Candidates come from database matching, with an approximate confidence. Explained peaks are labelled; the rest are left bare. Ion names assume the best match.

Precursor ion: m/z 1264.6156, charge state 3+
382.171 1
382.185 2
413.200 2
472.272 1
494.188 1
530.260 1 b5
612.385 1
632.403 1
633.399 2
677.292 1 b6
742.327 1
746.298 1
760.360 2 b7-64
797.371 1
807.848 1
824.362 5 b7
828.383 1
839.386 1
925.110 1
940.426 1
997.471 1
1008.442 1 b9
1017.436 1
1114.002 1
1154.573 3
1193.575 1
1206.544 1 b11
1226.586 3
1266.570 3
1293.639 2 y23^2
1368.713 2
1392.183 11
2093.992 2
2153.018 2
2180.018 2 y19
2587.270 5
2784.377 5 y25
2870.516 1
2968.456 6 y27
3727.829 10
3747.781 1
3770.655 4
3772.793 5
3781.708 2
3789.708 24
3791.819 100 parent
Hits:
#1 SKNAEM[Oxidation]FPSPTPPLVSPTAVIEEENDDSVREFSR | 0.60
#2 other | 0.40

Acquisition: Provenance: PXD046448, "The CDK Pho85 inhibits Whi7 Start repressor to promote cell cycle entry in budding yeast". This one is from Saccharomyces cerevisiae. Sample details: genotype: wild type. Enzymatic digestion was performed using trypsin.